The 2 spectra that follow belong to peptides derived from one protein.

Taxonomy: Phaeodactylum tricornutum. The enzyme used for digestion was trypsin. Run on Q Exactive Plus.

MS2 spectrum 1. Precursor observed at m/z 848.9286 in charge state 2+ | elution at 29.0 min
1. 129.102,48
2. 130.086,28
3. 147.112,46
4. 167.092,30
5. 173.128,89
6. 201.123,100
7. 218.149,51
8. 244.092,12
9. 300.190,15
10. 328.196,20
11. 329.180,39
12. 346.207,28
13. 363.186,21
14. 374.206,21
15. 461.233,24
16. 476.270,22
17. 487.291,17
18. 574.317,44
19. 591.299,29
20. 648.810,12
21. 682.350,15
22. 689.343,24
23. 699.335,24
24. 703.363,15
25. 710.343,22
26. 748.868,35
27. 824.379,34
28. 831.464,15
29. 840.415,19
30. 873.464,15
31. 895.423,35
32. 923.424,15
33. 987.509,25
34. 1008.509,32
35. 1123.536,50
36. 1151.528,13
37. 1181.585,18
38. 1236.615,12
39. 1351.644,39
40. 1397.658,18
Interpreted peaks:
147.112,y1+
218.149,y2+
346.207,y3+
461.233,y4+
574.317,y5+
689.343,y6+
873.464,y8+
987.509,y9+
1181.585,y10+
591.299,y10++
648.810,y11++
1397.658,y12+
699.335,y12++
748.868,y13++
201.123,b2+
300.190,b3+
710.343,b6+
824.379,b7+
895.423,b8+
1008.509,b9+
1123.536,b10+
1236.615,b11+
1351.644,b12+
129.102,y1-H2O+
130.086,y1-NH3+
328.196,y3-H2O+
329.180,y3-NH3+
173.128,a2+
682.350,a6+
840.415,prec-NH3++
244.092,int DQ
Call: TVVTDH[Carbamidomethyl]NAIDLDQAK
Certainty: 90%

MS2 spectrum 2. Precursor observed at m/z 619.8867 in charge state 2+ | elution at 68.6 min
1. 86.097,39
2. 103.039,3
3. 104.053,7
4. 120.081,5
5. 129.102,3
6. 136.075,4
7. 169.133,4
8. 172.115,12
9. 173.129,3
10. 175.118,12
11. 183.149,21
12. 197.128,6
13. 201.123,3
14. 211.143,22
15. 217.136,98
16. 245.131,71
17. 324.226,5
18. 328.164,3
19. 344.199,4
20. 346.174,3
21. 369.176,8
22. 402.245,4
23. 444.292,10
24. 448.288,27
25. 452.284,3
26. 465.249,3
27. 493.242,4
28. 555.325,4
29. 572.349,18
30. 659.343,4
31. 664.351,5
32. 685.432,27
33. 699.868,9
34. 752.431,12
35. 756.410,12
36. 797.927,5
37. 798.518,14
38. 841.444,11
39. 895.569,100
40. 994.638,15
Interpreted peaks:
175.118,y1+
444.292,y4+
572.349,y5+
685.432,y6+
798.518,y7+
895.569,y8+
448.288,y8++
994.638,y9+
245.131,b2+
344.199,b3+
555.325,y5-NH3+
217.136,a2+
169.133,int VP-CO
183.149,int PL-CO
197.128,int VP
211.143,int PL
324.226,int PLI
452.284,int PLIQ
86.097,immonium L/I
104.053,immonium M
Call: MIVPLIQGVLR
Certainty: 99%

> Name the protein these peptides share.
Iron starvation induced protein (ISIP2A, B7FYL2).

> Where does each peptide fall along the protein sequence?
TVVTDHNAIDLDQAK (37-51), MIVPLIQGVLR (380-390).

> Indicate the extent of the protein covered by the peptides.
The coverage comes to 26 of 537 residues, or 5%.